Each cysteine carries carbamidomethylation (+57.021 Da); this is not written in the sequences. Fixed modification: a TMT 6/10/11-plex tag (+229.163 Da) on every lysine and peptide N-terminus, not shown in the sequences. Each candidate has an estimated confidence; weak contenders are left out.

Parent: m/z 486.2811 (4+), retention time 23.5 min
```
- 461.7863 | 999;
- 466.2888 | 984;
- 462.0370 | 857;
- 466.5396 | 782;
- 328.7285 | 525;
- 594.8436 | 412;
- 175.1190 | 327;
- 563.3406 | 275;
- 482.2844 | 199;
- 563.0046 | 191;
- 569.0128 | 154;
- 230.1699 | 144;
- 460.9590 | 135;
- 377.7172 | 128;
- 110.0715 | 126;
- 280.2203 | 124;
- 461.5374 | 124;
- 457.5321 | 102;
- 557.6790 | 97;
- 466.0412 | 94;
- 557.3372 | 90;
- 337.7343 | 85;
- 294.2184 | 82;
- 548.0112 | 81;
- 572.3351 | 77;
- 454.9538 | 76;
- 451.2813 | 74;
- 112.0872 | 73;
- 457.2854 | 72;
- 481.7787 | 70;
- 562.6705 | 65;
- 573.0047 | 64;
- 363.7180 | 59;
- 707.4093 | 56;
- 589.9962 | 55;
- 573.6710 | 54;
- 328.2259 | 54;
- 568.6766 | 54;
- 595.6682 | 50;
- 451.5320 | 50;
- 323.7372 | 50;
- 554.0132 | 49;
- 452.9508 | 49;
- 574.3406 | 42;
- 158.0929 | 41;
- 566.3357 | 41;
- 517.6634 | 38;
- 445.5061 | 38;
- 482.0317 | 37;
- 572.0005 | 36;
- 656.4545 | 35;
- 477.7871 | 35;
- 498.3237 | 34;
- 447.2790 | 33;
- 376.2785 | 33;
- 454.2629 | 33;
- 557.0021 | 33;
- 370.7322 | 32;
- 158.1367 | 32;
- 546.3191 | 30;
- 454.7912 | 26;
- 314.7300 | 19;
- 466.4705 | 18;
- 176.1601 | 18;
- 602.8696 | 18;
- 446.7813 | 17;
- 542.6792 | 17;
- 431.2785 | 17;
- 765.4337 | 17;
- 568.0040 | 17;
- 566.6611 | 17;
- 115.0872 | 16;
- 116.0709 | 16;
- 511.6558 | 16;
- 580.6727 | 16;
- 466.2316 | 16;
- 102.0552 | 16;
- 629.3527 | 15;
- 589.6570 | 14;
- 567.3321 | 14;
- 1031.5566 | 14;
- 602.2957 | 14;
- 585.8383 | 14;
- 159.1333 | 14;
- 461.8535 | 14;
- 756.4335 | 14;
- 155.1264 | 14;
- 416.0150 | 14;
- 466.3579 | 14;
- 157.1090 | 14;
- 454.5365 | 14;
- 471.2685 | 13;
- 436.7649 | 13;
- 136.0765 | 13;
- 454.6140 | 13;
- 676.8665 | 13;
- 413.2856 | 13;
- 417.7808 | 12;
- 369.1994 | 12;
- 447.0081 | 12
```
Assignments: 110.07 H immonium, 112.09 R-NH3 immonium, 157.11 y1-H2O, 158.09 y1-NH3, 175.12 y1, 230.17 cleaved tag, 294.22 b1++, 328.73 b2-H3PO4++, 369.20 y3, 377.72 b2++, 461.79 parent-H3PO4++++, 462.04 parent-H3PO4++++ iso1, 477.79 y6++, 481.78 parent-H2O++++, 482.03 parent-H2O++++ iso1, 482.28 y4, 546.32 y7++, 585.84 y8-H2O++, 590.00 b9+++, 594.84 y8++, 629.35 y9-H3PO4++, 656.45 b2-H3PO4, 707.41 int(PHKD)
Shortlist:
  KS[Phospho]PHKDLGHR [almost certain, 99%]
Modifications: phosphorylation on S2; Mass error: +1.8 ppm; From protein: UBX domain-containing protein 7 (Ubxn7, Q6P5G6); Protein positions: 327-336

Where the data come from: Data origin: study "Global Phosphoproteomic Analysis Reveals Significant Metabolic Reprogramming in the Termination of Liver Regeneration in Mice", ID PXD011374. The sample is from Mus musculus. Experimental condition: material: liver; extract: phosphopeptides (IMAC enrichment). Proteolysis was carried out with trypsin. Instrument: Q Exactive Plus (fragmentation by HCD).